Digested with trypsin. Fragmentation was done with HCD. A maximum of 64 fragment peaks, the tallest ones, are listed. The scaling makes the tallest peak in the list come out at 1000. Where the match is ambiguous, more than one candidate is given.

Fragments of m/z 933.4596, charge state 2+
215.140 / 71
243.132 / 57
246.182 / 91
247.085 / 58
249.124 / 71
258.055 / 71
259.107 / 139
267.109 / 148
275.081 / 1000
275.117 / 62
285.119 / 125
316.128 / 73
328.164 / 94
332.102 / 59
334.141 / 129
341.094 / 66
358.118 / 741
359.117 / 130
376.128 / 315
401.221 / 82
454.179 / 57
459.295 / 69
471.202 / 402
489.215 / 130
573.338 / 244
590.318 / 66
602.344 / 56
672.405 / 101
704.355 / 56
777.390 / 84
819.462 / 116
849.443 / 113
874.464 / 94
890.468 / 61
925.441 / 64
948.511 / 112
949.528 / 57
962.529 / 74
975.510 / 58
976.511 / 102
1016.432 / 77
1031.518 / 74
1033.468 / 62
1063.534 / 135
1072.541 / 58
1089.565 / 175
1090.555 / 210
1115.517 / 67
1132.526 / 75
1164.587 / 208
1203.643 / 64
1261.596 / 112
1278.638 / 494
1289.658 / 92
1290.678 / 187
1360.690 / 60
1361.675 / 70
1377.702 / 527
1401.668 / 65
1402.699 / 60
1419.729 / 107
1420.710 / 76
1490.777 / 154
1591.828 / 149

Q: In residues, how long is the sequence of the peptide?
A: A total of 16 residues.

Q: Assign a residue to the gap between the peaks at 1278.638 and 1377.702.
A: gap=99.064; residue=valine (V); residue mass=99.068

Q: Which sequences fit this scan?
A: {"NC[+57.0215]TIVNTDEFVNNVVK": 0.99}

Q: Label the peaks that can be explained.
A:
215.14,internal-TI
246.18,y2
247.09,a2
258.06,b2-NH3
275.08,b2
328.16,internal-VNN
358.12,b3-H2O
376.13,b3
459.30,y4
471.20,b4-H2O
489.22,b4
573.34,y5
672.41,y6
819.46,y7
948.51,y8
1063.53,y9
1164.59,y10
1261.60,y11-NH3
1278.64,y11
1360.69,y12-NH3
1377.70,y12
1490.78,y13
1591.83,y14
Probable second peptide in the scan: EFGLESINTGLNSEQVK [z=2] - b3 334.14, y5 590.32, y6 704.36, y8 874.46, y9 975.51